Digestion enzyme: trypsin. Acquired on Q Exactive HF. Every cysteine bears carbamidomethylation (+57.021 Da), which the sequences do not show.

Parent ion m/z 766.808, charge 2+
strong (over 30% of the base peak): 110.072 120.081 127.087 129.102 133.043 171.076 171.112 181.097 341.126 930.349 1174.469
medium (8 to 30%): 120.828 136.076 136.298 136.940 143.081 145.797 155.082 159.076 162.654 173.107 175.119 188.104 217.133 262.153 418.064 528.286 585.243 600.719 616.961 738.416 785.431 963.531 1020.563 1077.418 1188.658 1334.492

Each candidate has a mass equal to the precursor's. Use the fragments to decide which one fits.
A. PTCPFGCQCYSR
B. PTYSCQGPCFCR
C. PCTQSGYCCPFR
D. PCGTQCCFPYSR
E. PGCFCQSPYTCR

Best fit: A
Number of matched b and y ions: 7 for A, 2 for B, 2 for C, 2 for D and 2 for E.

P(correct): 99%
Labelled peaks: {"imm. F": 120.08, "imm. C(cam)": 133.04, "imm. Y": 136.08, "a2": 171.11, "y1": 175.12, "b2-H2O": 181.10, "y2": 262.15, "b3-H2O": 341.13, "y4": 585.24, "y7": 930.35, "y8": 1077.42, "y9": 1174.47, "y10": 1334.49}